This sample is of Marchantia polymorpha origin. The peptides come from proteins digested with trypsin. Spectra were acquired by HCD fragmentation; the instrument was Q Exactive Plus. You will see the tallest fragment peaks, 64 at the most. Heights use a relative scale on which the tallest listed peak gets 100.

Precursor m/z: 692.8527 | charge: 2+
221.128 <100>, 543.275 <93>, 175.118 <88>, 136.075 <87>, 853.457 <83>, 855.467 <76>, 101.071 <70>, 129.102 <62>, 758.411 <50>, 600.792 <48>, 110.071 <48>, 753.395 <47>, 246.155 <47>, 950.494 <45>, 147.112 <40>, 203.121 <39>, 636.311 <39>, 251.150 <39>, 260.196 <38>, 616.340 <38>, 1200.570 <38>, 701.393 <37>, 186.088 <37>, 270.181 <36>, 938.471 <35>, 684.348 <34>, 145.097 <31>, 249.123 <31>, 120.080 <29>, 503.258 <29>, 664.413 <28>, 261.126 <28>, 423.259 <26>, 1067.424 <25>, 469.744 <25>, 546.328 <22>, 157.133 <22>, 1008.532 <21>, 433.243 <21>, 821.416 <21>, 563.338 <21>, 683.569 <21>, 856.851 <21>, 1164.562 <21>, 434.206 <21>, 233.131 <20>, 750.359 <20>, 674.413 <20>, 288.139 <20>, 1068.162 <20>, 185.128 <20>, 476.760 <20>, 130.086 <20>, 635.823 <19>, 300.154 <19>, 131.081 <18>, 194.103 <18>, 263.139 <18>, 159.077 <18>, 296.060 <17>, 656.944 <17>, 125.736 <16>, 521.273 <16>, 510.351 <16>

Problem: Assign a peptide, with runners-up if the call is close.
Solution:
* LADFGQHLQEAR - firm, 99%

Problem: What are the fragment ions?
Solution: 101.071 [Imm-Q], 110.071 [Imm-H], 120.080 [Imm-F], 157.133 [a2], 175.118 [y1], 185.128 [b2], 246.155 [y2], 300.154 [b3], 469.744 [y8++], 503.258 [y4], 543.275 [y9++], 600.792 [y10++], 616.340 [y5], 636.311 [y11++], 753.395 [y6], 938.471 [y8], 1200.570 [y10]

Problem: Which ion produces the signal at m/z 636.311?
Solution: The m/z 636.311 peak is y11++, meaning the last 11 residues (ADFGQHLQEAR), charge 2+.

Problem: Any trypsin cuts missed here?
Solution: The peptide contains none.

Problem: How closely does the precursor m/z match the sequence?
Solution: From the calculated m/z, 692.8520, an error of +1.0 ppm follows.

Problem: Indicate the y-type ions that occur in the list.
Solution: y1, y2, y4, y5, y6, y8, y9, y10 and y11.